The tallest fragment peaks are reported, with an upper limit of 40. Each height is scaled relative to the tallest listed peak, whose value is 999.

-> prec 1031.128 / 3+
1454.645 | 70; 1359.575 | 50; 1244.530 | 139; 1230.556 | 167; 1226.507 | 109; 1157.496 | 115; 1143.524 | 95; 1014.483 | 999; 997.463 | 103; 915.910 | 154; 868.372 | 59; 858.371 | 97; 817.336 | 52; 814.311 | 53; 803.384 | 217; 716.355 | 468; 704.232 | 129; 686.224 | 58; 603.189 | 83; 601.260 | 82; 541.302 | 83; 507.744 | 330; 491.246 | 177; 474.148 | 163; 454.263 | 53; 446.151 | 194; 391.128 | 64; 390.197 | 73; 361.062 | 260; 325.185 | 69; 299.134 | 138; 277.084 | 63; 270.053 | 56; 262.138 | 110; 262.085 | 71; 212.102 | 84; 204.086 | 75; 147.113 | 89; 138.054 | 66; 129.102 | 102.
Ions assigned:
mz,ion
147.11,y1 +K
262.14,y2 +D
390.20,y3 +Q
491.25,y4 +T
716.36,y6 +PQ
803.38,y7 +S
1014.48,y9 +PN
507.74,y9^2
1143.52,y10 +E
1230.56,y11 +S
915.91,y16^2
129.10,y1-H2O
997.46,y9-NH3
1157.50,b10-NH3
1244.53,b11-NH3
858.37,b15-NH3^2
212.10,int(PN)
262.09,int(NM[Oxidation])
277.08,int(M[Oxidation]E)
299.13,int(PNS)
325.19,int(PLN)
391.13,int(NM[Oxidation]E)
454.26,int(KPEV)
601.26,int(PLNM[Oxidation]E)
Best candidate: C[Carbamidomethyl]C[Carbamidomethyl]GLETKPEVSPLNM[Oxidation]ESEPNSPQTQDK
Est. probability: 90%
PTMs: carbamidomethylation on C1, carbamidomethylation on C2 and oxidation on M15
Formula: C125H203N35O50S3
Theoretical neutral mass: 3090.3580 Da
From protein: Sperm mitochondrial-associated cysteine-rich protein (SMCP, P49901)
Protein positions: 71-97
Precursor neutral mass: 3090.362 Da
Residues the ladder does not order: C1-S11, P12-E16, P19-N20, P22-Q23

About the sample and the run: Source species: Homo sapiens. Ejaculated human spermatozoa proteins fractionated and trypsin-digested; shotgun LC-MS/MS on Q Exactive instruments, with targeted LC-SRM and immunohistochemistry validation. The sample: material: ejaculated spermatozoa. Proteolysis: trypsin. MS2 fragmentation method: HCD.